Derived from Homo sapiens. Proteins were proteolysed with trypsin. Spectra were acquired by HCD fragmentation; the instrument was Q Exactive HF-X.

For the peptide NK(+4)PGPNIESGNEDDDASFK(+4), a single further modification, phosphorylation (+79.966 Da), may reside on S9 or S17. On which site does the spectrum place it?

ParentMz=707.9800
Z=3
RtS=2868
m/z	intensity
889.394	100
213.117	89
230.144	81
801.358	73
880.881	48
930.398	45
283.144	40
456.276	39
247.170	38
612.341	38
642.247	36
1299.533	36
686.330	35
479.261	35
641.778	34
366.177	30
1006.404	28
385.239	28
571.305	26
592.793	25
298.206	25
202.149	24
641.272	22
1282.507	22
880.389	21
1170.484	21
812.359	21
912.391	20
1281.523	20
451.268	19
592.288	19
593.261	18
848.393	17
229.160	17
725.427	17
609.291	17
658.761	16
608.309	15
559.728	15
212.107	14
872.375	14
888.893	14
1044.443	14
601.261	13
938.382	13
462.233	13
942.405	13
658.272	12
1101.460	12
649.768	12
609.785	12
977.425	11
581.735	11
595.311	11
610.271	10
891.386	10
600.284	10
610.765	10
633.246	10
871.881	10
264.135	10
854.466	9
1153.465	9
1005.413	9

The modification lies on S9, hence NK(+4)PGPNIES(ph)GNEDDDASFK(+4). Localization to S9 is in line with y4 at 456.276, y7 at 801.358 and y8 at 930.398; localization to S17 is not.

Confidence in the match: 99%
Annotated peaks: 298.206 (y2), 385.239 (y3), 456.276 (y4), 571.305 (y5), 686.330 (y6), 801.358 (y7), 930.398 (y8), 1044.443 (y9), 1101.460 (y10), 938.382 (y17 2+), 247.170 (b2), 612.341 (b6), 725.427 (b7), 854.466 (b8), 912.391 (y8-H2O), 1170.484 (y11-H3PO4), 1299.533 (y12-H3PO4), 812.359 (y15-H3PO4 2+), 889.394 (y17-H3PO4 2+), 229.160 (b2-H2O), 230.144 (b2-NH3), 595.311 (b6-NH3), 366.177 (internal PGPN), 479.261 (internal PGPNI)